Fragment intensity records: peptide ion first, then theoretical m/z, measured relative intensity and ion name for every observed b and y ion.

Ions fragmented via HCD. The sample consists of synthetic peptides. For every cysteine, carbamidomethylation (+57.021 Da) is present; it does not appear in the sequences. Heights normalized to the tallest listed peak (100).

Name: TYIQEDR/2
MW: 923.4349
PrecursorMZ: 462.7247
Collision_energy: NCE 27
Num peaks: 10
175.119 5 y1
265.118 36 b2
290.146 5 y2
330.669 9 y5^2+
378.202 3 b3
412.201 3 y6^2+
419.188 11 y3
547.247 49 y4
660.331 100 y5
823.394 6 y6

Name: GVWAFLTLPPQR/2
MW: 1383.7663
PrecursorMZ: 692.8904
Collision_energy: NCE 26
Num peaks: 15
175.119 1 y1
343.176 10 b3
400.230 2 y3
414.214 12 b4
497.283 100 y4
561.282 8 b5
610.367 14 y5
614.846 2 y10^2+
674.366 9 b6
711.415 26 y6
775.414 7 b7
824.499 18 y7
888.498 5 b8
971.567 17 y8
1042.604 6 y9

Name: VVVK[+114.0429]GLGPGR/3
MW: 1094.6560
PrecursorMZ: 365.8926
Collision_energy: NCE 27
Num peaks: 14
165.100 10 y3^2+
175.119 5 y1
193.611 5 y4^2+
199.144 35 b2
232.140 7 y2
298.213 2 b3
329.193 27 y3
386.215 78 y4
399.733 29 y7^2+
449.267 34 y8^2+
498.801 4 y9^2+
499.299 15 y5
556.320 100 y6
798.458 16 y7

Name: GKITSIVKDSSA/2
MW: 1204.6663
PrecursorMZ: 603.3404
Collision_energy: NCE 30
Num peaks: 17
177.087 11 y2
186.124 100 b2
299.208 53 b3
400.255 16 b4
487.287 9 b5
507.241 35 y5
515.301 5 b10^2+
558.817 10 b11^2+
574.830 5 y11^2+
600.372 8 b6
606.309 38 y6
699.440 7 b7
719.393 17 y7
806.425 41 y8
907.473 82 y9
942.562 3 b9
1020.557 41 y10

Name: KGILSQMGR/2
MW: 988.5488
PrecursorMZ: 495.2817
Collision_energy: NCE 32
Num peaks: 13
175.119 9 y1
186.124 12 b2
232.140 5 y2
299.208 18 b3
363.181 7 y3
412.292 11 b4
491.239 12 y4
499.324 2 b5
578.271 68 y5
627.382 1 b6
691.356 69 y6
804.440 23 y7
861.461 100 y8

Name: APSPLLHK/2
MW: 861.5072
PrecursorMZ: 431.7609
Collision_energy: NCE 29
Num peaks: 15
147.113 17 y1
169.097 32 b2
256.129 12 b3
284.172 35 y2
304.200 24 y5^2+
347.716 10 y6^2+
396.242 71 y7^2+
397.256 14 y3
466.266 1 b5
510.340 10 y4
579.350 3 b6
607.393 100 y5
694.425 81 y6
716.409 3 b7
791.477 19 y7

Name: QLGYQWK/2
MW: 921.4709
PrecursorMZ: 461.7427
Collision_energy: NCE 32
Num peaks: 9
147.113 66 y1
242.150 6 b2
312.661 3 y4^2+
333.192 68 y2
461.251 39 y3
624.314 13 y4
681.336 100 y5
776.373 2 b6
794.420 11 y6

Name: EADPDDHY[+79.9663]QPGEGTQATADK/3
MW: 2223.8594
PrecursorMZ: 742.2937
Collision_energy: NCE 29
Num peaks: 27
147.113 6 y1
201.087 9 b2
262.140 8 y2
316.114 8 b3
317.164 1 y6^2+
333.177 13 y3
434.225 15 y4
460.720 1 y9^2+
505.262 19 y5
512.158 4 b8^2+
537.757 100 y11^2+
576.188 8 b9^2+
633.320 17 y6
653.225 4 b11^2+
717.746 4 b12^2+
734.368 14 y7
791.389 79 y8
791.830 4 y14^2+
849.344 4 y15^2+
906.857 6 y16^2+
920.432 25 y9
955.384 67 y17^2+
977.453 25 y10
1012.897 23 y18^2+
1048.416 5 y19^2+
1074.506 59 y11
1151.368 15 b9

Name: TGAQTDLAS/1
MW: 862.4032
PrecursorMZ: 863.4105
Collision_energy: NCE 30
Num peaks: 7
159.076 28 b2
230.114 68 b3
358.172 100 b4
459.220 29 b5
574.247 99 b6
687.331 49 b7
758.368 45 b8

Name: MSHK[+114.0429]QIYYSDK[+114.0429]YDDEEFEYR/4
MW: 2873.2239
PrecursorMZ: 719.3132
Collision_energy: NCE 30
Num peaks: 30
175.119 16 y1
219.080 5 b2
307.650 12 y4^2+
338.182 59 y2
356.139 12 b3
363.671 20 b5^2+
420.213 30 b6^2+
467.225 50 y3
501.745 27 b7^2+
583.277 13 b8^2+
598.277 6 b4
614.293 100 y4
668.292 4 b14^3+
684.306 6 b10^2+
726.335 38 b5
743.336 57 y5
754.320 21 y10^2+
805.375 5 b11^2+
811.834 11 y11^2+
839.419 38 b6
846.357 10 b18^3+
855.350 44 y12^2+
872.378 33 y6
936.882 40 y13^2+
987.405 37 y7
1002.483 23 b7
1018.413 14 y14^2+
1102.432 56 y8
1165.546 10 b8
1265.496 39 y9